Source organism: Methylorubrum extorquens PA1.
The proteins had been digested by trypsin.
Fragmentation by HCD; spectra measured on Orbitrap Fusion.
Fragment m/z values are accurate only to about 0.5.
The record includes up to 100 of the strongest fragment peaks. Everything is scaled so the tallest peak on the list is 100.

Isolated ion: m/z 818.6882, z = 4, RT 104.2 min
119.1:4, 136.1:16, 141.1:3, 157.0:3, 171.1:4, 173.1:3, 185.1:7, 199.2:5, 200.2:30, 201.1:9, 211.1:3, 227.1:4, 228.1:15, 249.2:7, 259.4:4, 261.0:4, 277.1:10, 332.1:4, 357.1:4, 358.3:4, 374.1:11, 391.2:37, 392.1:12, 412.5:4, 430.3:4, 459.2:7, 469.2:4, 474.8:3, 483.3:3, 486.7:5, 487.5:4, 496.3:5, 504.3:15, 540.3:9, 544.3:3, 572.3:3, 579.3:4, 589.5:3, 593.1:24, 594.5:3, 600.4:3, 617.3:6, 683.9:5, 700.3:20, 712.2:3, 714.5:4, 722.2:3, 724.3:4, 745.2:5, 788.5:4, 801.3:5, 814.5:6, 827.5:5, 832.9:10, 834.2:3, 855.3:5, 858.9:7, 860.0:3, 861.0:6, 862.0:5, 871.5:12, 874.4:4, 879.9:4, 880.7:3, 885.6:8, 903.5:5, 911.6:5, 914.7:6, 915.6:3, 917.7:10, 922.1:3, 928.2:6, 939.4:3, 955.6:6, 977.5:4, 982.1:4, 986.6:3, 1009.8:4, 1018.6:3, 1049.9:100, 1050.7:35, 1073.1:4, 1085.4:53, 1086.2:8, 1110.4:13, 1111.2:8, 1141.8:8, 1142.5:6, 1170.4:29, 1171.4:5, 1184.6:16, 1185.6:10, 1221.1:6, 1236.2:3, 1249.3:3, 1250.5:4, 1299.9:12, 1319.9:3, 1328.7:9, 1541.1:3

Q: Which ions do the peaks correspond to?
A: 1049.9 is y17++, 1085.4 is y18++, 391.2 is b3, 200.2 is a2, 1170.4 is y20++, 593.1 is y9++, 700.3 is y17+++, 1184.6 is y9, 136.1 is Imm-Y, 504.3 is b4, 228.1 is b2, 1299.9 is y23++, 392.1 is b3 isotope, 374.1 is b3-NH3, 1185.6 is y9 isotope, 1141.8 is y19++, 579.3 is y4, 1249.3 is y22++, 600.4 is b5-NH3, 211.1 is b2-NH3

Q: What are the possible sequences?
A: NLYLLGTGTGLAPFLSIIKDPETYDRFEK, 99%

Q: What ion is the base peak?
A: m/z 1049.9 is identified as y17++, representing the last 17 residues (PFLSIIKDPETYDRFEK), charge 2+.